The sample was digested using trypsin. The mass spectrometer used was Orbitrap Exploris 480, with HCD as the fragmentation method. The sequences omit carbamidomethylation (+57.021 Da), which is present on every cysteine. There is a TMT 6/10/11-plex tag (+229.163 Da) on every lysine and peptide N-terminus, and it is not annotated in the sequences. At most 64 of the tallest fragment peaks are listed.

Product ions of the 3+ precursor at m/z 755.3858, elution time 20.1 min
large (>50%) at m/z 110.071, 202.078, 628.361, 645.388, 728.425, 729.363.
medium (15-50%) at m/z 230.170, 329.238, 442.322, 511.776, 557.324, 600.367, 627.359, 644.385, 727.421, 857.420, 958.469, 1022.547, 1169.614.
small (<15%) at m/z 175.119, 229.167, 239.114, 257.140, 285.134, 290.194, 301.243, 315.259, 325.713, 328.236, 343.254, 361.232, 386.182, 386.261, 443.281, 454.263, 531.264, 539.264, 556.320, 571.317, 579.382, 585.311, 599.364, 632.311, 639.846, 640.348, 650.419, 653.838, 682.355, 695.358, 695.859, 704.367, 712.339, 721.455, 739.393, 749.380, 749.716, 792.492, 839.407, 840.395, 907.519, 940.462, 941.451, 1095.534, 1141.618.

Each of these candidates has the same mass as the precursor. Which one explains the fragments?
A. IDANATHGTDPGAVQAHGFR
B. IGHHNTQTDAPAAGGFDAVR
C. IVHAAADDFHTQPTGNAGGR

C, IVHAAADDFHTQPTGNAGGR. Tally of matched b and y ions: 3 for A, 2 for B and 24 for C.

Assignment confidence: 0.99
Interpreted peaks:
imm H	110.071
y1	175.119
whole tag	230.170
internal HT	239.114
internal FH-CO	257.140
internal FH	285.134
b3 2+	290.194
a1	315.259
b4 2+	325.713
b1	343.254
b5 2+	361.232
internal FHT	386.182
b2	442.322
b7 2+	454.263
b8 2+	511.776
y6	531.264
y11-H2O 2+	539.264
b3	579.382
b9 2+	585.311
y7	632.311
b4	650.419
b10 2+	653.838
b11-H2O 2+	695.358
b11-H2O 2+ M+1	695.859
b11 2+	704.367
y8-NH3	712.339
b5	721.455
y8	729.363
precursor-H2O 3+	749.380
precursor-H2O 3+ M+1	749.716
b6	792.492
y9-H2O	839.407
y9-NH3	840.395
y9	857.420
b7	907.519
y10-H2O	940.462
y10-NH3	941.451
y10	958.469
b8	1022.547
y11	1095.534
a9	1141.618
b9	1169.614